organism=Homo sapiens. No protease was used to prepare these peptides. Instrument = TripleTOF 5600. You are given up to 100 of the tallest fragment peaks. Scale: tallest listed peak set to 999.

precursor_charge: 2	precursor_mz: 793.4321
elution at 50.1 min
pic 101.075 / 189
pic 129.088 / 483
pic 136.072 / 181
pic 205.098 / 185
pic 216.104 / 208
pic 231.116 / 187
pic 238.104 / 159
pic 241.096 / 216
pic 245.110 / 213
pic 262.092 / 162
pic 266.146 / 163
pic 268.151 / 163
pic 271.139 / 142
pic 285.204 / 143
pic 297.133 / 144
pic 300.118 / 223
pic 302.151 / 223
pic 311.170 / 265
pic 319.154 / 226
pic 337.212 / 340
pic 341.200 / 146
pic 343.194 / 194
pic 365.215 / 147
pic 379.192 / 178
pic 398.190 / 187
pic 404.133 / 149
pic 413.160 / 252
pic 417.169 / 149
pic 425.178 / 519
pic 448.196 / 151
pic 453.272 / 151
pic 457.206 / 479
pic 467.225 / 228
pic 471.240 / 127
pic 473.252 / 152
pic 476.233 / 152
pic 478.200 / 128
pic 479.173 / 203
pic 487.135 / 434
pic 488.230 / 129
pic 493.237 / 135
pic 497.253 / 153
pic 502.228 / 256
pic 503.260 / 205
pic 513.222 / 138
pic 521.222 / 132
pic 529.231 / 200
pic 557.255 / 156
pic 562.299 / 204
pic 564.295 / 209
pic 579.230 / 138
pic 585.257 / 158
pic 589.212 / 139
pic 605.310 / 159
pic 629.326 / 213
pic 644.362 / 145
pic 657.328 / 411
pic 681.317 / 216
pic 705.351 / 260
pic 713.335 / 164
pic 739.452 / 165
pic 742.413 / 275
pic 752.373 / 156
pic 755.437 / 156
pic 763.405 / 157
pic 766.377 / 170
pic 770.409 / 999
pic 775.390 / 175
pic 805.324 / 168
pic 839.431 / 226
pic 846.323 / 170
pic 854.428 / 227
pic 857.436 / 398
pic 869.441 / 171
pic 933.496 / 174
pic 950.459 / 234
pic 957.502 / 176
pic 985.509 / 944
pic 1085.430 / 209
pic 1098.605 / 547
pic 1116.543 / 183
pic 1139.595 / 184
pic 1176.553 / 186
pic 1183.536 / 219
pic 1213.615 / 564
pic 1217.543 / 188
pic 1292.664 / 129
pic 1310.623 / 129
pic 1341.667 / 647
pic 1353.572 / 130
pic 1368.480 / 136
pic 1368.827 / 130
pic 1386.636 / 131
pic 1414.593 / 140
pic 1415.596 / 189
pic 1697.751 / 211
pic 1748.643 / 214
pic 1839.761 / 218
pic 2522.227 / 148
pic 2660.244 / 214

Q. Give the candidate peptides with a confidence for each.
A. PPGLEYLSQIDQIL - 0.99

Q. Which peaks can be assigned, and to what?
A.
365.215 b4
471.240 y4-NH3
493.237 internal EYLS
629.326 a6
657.328 b6
742.413 a7
752.373 b7-H2O
770.409 b7
839.431 b8-H2O
857.436 b8
957.502 a9
985.509 b9
1098.605 b10
1213.615 b11
1341.667 b12

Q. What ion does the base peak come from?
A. That's b7 at m/z 770.409, in other words the first 7 residues (PPGLEYL), charge 1+.

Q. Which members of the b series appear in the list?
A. b4, b6, b7, b8, b9, b10, b11 and b12.

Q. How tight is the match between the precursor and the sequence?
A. The theoretical value, m/z 793.4272, yields a relative error of +6.1 ppm.